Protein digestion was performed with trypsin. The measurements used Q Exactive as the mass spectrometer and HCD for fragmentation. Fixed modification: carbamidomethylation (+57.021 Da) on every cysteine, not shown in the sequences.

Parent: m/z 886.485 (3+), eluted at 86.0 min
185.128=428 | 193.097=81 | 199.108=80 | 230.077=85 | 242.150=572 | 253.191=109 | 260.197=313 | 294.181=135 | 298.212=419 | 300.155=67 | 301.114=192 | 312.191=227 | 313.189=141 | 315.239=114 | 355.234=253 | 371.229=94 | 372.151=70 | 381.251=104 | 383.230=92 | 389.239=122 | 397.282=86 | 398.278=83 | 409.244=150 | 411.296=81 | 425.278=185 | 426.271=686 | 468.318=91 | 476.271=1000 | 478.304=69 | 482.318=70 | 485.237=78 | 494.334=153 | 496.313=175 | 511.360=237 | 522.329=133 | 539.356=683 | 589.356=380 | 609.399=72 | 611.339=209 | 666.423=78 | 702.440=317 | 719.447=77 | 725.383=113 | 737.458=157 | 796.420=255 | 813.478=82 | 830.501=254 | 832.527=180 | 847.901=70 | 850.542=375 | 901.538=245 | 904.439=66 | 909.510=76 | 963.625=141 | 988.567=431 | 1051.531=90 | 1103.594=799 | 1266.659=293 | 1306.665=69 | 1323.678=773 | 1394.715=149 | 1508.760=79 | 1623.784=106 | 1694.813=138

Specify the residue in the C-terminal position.
Lysine (K)

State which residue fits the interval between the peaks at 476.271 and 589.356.
The distance between the peaks is 113.085, which fits the residue mass of leucine or isoleucine (L/I), 113.084.

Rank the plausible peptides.
ALLQLPTIIADNAGYDSAQLISELK (very high)

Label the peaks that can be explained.
y4 = 476.27, y10 = 1103.59, y12 = 1323.68, b4 = 426.27, b5 = 539.36, internal LQ = 242.15, y9 = 988.57, b2 = 185.13, b3 = 298.21, y5 = 589.36, b8 = 850.54, y6 = 702.44, y2 = 260.20, y11 = 1266.66, y7 = 830.50, internal LLQ = 355.23, y8 = 901.54, a5 = 511.36, internal LPT = 312.19, internal PTIIAD = 611.34, internal ADN = 301.11, internal LPTI = 425.28, b8-H2O = 832.53, internal PTIIA = 496.31, b7 = 737.46, b4-NH3 = 409.24, y13 = 1394.72, b9 = 963.63, internal AQL = 313.19, y16 = 1694.81, internal LPT-H2O = 294.18, b5-NH3 = 522.33, y3 = 389.24, y15 = 1623.78, y3-H2O = 371.23, internal LLQL = 468.32, y20-NH3^2+ = 1051.53, internal DN = 230.08, a4 = 398.28, y7-NH3 = 813.48, internal PT = 199.11, y14 = 1508.76, b7-H2O = 719.45, internal ADNA = 372.15, y12-NH3 = 1306.67, internal IAD = 300.16

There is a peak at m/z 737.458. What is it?
Identity of m/z 737.458: b7 - the first 7 residues (ALLQLPT), charge 1+.

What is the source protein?
T-complex protein 1 subunit beta (PSYICH_LOCUS1455, A0A9P0G3Q7), residues 441 to 465.

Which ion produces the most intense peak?
m/z 476.271 is labelled y4, which refers to the last 4 residues (SELK), charge 1+.

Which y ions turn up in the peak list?
y2, y3, y4, y5, y6, y7, y8, y9, y10, y11, y12, y13, y14, y15 and y16.